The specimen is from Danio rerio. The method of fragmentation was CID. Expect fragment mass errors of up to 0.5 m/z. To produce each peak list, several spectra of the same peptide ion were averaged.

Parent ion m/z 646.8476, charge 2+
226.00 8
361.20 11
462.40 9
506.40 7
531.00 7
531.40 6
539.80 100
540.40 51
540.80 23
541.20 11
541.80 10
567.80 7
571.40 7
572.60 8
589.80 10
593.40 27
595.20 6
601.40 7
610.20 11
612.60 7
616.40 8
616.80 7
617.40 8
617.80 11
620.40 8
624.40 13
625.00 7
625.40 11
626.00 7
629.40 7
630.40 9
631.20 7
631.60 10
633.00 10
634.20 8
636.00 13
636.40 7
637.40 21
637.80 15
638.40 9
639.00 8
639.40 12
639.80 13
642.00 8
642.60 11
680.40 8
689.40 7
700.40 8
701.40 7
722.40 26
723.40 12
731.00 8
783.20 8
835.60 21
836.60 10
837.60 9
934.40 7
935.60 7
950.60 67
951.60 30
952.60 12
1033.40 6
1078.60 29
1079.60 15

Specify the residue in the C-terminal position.
R (arginine).

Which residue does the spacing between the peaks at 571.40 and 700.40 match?
Subtraction gives 129.00, which matches the residue mass of glutamate (E) (129.04).

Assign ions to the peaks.
361.20 y3
462.40 y4
593.40 y5
722.40 y6
835.60 y7
950.60 y8
1078.60 y9
539.80 y9^2
571.40 b5
700.40 b6
637.80 p-H2O^2
723.40 y6 13C
836.60 y7 13C
951.60 y8 13C
1079.60 y9 13C

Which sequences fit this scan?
{"TIKDLEMTVSR": 0.99}